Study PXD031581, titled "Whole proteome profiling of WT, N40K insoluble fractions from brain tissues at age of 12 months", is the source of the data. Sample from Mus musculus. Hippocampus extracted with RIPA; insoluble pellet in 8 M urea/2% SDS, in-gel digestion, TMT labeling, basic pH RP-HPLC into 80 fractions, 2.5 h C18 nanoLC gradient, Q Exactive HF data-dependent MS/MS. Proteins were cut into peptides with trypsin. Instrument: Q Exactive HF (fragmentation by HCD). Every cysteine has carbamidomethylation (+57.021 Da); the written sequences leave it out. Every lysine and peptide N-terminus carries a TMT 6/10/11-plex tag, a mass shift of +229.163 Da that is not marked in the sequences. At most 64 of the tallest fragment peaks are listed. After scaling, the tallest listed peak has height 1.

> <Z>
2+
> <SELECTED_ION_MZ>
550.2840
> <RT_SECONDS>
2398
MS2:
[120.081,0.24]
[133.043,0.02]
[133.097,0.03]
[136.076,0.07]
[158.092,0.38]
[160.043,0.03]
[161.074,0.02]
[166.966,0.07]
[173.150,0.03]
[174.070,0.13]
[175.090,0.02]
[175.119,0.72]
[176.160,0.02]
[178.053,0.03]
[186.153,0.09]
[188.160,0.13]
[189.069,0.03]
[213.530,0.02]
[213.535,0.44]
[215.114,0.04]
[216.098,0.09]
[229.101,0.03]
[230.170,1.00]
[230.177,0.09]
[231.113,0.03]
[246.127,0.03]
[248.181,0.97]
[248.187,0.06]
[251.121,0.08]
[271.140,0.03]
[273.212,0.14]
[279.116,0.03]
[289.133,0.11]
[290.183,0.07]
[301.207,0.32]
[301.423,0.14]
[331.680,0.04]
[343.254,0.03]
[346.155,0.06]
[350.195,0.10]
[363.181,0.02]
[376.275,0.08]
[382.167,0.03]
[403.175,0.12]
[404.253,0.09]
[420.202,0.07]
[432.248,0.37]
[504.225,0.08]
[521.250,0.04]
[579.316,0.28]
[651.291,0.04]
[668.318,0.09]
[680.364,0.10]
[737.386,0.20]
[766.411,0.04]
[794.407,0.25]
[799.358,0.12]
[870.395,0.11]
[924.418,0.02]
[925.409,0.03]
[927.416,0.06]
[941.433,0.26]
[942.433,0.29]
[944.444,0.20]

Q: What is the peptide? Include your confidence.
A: AMFTGGMR, very high

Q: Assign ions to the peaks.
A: y1+ 175.119, y3+ 363.181, y4+ 420.202, y5+ 521.250, y6+ 668.318, y7+ 799.358, b1+ 301.207, b2+ 432.248, b3+ 579.316, b4+ 680.364, b5+ 737.386, b6+ 794.407, y1-NH3+ 158.092, y2-NH3+ 289.133, y3-NH3+ 346.155, y4-NH3+ 403.175, y5-NH3+ 504.225, y6-NH3+ 651.291, a1+ 273.212, a2+ 404.253, a6+ 766.411, internal-GM-CO 161.074, internal-GM 189.069, internal-TGG 216.098, internal-MF-CO 251.121, internal-MF 279.116, imm F 120.081, intact tag 230.170

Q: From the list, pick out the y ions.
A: y1, y3, y4, y5, y6 and y7.

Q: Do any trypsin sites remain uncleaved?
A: Zero missed sites.

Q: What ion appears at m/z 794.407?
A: The peak at m/z 794.407 is the ion b6+, which here means the first 6 residues (AMFTGG), charge 1+.